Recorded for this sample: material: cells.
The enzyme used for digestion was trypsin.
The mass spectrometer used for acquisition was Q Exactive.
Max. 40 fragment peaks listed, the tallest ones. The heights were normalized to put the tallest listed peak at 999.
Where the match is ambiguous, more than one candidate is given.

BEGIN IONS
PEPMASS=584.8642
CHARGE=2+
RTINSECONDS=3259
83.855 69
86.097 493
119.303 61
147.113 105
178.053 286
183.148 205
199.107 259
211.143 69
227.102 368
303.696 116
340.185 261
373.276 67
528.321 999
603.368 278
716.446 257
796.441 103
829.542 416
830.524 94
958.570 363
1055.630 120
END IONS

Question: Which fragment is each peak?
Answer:
- 147.113: y1
- 373.276: y3
- 603.368: y5
- 716.446: y6
- 829.542: y7
- 958.570: y8
- 1055.630: y9
- 528.321: y9^2+
- 211.143: b2
- 340.185: b3
- 796.441: b7
- 183.148: a2
- 199.107: internal PE-CO
- 227.102: internal PE
- 86.097: imm. L/I

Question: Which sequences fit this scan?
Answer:
1. LPELITELIK (99%)

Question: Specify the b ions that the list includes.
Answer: b2, b3 and b7.

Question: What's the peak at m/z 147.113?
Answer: m/z 147.113 is y1: the last residue (K), charge 1+.